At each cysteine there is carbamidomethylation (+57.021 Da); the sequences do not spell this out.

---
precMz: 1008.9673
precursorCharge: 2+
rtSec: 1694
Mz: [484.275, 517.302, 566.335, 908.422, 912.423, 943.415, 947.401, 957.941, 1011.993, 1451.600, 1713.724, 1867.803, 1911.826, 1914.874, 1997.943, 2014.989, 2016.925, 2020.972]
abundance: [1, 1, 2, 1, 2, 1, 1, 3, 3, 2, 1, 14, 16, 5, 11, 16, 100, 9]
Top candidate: SCRPNDVTCVFDPVHTI, probability 0.60
Annotated peaks:
  566.335 y5
  1451.600 b12
  943.415 b16²⁺
  1867.803 b16-H2O
  2016.925 precursor

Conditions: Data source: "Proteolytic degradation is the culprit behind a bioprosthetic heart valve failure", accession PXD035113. This one is from Homo sapiens. The study asks which factors drive structural valve deterioration of bioprosthetic heart valves fixed with ethylene glycol diglycidyl ether (EGDE) instead of glutaraldehyde. Proteomes of EGDE-treated bioprosthetic valves explanted because of structural valve deterioration were compared with native aortic valves excised for calcific aortic valve disease. Protein digestion was performed with trypsin. The mass spectrometer was maXis.